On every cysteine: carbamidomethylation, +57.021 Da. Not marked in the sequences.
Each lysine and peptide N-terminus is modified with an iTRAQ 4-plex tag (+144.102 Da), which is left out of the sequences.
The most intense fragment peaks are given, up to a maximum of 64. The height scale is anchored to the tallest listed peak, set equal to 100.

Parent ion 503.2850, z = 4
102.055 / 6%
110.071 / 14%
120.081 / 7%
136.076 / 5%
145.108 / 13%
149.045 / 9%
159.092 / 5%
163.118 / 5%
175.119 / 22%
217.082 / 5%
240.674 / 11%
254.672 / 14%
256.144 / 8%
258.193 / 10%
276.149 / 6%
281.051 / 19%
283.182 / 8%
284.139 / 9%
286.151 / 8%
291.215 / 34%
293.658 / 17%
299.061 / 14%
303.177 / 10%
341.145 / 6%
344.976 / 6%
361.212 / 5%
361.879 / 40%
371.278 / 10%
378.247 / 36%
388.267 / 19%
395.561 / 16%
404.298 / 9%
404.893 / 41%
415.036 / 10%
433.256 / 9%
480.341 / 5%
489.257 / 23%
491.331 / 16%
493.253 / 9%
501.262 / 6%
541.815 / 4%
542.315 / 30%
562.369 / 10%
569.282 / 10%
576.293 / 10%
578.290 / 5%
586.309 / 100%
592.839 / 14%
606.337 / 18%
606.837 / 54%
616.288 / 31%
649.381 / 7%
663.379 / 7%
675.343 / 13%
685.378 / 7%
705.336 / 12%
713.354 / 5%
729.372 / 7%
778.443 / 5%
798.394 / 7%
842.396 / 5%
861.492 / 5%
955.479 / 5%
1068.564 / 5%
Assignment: LLHGMKDEIVPWQR
Probability correct: 99%
PTMs: only the fixed ones; Molecular formula: C86[13C]6H148N24[15N]2O22S; Mass error: -0.8 ppm; Intensity explained: 53%; Protein: Palmitoyl-protein thioesterase ABHD10, mitochondrial (Abhd10, Q6PE15); Location: 234-247; Protein's organism: Mus musculus; Neutral mass: 2009.111 Da; Stretches of unproven order: M5-D7
Peak annotations:
102.055 / 6% = E immonium
110.071 / 14% = H immonium
120.081 / 7% = unassigned
136.076 / 5% = unassigned
145.108 / 13% = tag ion
149.045 / 9% = unassigned
159.092 / 5% = W immonium
163.118 / 5% = unassigned
175.119 / 22% = y1
217.082 / 5% = unassigned
240.674 / 11% = unassigned
254.672 / 14% = b3 2+
256.144 / 8% = int(PW-CO)
258.193 / 10% = b1
276.149 / 6% = unassigned
281.051 / 19% = unassigned
283.182 / 8% = b4 2+
284.139 / 9% = int(PW)
286.151 / 8% = y2-NH3
291.215 / 34% = unassigned
293.658 / 17% = y4 2+
299.061 / 14% = unassigned
303.177 / 10% = y2
341.145 / 6% = unassigned
344.976 / 6% = unassigned
361.212 / 5% = unassigned
361.879 / 40% = b7 3+
371.278 / 10% = b2
378.247 / 36% = unassigned
388.267 / 19% = unassigned
395.561 / 16% = unassigned
404.298 / 9% = unassigned
404.893 / 41% = b8 3+
415.036 / 10% = unassigned
433.256 / 9% = unassigned
480.341 / 5% = a3
489.257 / 23% = y3
491.331 / 16% = unassigned
493.253 / 9% = unassigned
501.262 / 6% = unassigned
541.815 / 4% = unassigned
542.315 / 30% = b7 2+
562.369 / 10% = unassigned
569.282 / 10% = y4-NH3
576.293 / 10% = int(GMKD)
578.290 / 5% = unassigned
586.309 / 100% = y4
592.839 / 14% = unassigned
606.337 / 18% = unassigned
606.837 / 54% = b8 2+
616.288 / 31% = unassigned
649.381 / 7% = unassigned
663.379 / 7% = b9 2+
675.343 / 13% = unassigned
685.378 / 7% = y5
705.336 / 12% = unassigned
713.354 / 5% = unassigned
729.372 / 7% = unassigned
778.443 / 5% = unassigned
798.394 / 7% = unassigned
842.396 / 5% = unassigned
861.492 / 5% = unassigned
955.479 / 5% = unassigned
1068.564 / 5% = unassigned

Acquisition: Material from Mus musculus was analysed. Recorded for this sample: material: sperm; itraq mix: Cmtm4 knockout and wild type. Peptides were generated by digestion with trypsin. Instrument = Q Exactive.